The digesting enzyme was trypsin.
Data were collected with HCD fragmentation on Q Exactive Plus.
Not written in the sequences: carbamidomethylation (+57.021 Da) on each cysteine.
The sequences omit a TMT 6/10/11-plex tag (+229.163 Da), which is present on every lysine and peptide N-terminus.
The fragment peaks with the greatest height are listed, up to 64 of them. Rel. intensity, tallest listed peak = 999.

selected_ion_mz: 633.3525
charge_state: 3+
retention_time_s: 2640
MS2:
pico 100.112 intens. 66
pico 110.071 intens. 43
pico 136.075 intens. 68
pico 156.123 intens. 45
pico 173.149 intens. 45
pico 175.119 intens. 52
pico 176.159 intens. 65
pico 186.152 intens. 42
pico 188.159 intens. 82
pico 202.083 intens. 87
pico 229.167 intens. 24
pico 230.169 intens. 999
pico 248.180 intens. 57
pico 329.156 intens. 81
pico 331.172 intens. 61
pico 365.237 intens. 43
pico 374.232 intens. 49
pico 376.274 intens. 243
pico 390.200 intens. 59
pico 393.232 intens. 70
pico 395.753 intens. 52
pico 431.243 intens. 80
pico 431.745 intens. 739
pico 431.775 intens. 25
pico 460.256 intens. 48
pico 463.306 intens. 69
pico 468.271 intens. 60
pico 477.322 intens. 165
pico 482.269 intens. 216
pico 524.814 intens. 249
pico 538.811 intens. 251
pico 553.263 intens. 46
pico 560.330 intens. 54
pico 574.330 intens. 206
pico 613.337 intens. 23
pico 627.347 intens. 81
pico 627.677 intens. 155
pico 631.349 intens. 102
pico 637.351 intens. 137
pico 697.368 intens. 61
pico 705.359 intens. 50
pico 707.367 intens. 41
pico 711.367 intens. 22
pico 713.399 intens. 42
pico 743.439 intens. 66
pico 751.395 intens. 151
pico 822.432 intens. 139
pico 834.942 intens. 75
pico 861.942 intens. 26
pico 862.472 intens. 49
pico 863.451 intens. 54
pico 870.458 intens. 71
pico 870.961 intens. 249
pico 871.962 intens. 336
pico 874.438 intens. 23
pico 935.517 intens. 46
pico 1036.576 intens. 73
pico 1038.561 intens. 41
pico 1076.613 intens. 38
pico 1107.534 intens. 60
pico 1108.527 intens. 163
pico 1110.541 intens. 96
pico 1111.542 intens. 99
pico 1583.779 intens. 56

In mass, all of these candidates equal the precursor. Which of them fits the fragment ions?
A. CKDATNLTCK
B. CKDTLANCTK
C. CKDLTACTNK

B
Ion types: b and y; matched: 8 for A, 15 for B and 11 for C.

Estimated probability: 99%
Peak assignments: intact tag = 230.17; b2++ = 374.23; y1 = 376.27; b1 = 390.20; b3++ = 431.75; y2 = 477.32; b4++ = 482.27; b5++ = 538.81; b6++ = 574.33; parent-H2O+++ = 627.35; parent-NH3+++ = 627.68; b7++ = 631.35; y3 = 637.35; b8++ = 711.37; y4 = 751.40; y5 = 822.43; y6 = 935.52; b5 = 1076.61